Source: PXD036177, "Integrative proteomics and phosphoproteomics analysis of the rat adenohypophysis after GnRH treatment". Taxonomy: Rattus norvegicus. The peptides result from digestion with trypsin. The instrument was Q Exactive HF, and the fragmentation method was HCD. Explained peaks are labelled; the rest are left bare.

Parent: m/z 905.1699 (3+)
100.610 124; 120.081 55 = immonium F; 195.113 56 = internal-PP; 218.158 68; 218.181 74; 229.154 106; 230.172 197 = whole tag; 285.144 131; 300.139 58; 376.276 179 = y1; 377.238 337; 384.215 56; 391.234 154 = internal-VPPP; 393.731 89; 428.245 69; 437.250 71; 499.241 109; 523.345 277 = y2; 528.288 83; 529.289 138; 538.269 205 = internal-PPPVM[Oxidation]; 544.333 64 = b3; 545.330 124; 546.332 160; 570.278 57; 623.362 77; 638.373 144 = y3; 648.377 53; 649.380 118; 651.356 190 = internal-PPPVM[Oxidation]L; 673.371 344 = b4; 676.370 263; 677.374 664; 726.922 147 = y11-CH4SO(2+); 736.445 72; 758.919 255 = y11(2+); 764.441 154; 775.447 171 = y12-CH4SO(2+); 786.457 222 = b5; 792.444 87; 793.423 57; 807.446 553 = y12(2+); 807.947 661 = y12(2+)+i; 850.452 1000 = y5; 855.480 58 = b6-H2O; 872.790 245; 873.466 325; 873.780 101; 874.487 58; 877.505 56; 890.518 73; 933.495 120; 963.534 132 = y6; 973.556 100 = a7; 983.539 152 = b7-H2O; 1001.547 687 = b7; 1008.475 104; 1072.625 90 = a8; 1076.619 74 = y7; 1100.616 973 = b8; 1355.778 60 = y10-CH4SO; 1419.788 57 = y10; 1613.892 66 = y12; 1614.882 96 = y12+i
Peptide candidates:
  [TMT6plex]-SINELSQVPPPVM[Oxidation]LLPDDFK[TMT6plex]: 80%
  [TMT6plex]-SINELSQVPPP[Oxidation]VMLLPDDFK[TMT6plex]: 15%
Source protein: Phosphatidylinositol 5-phosphate 4-kinase type-2 gamma (Pip4k2c, O88370)
Neutral mass: 2712.488 Da